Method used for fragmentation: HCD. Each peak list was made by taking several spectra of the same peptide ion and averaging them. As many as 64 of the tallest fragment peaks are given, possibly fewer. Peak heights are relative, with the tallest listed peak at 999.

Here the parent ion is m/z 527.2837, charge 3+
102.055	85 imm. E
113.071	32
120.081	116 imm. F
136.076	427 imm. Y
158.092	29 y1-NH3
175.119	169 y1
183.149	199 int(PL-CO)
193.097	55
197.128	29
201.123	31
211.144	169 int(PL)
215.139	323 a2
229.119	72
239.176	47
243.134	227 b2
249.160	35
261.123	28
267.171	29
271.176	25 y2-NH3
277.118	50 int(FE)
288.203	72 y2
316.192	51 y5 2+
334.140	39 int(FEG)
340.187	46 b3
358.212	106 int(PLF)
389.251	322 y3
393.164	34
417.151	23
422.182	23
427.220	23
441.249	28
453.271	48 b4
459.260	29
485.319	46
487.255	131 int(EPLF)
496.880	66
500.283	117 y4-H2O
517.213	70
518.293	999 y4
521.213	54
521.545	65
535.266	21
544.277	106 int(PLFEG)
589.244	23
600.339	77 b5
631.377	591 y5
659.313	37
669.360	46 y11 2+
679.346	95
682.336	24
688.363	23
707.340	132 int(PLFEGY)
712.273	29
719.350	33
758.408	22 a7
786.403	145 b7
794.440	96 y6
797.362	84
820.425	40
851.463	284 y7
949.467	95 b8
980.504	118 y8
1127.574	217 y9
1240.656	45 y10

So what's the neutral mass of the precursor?
M = (m/z − 1.00728) × 3 = 1578.829 Da.

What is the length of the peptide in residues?
The peptide is 13 residues long.

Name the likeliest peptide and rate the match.
  LEPLFEGYIETLR, firm, 99%

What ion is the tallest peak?
That peak, m/z 518.293, is y4: the last 4 residues (ETLR), charge 1+.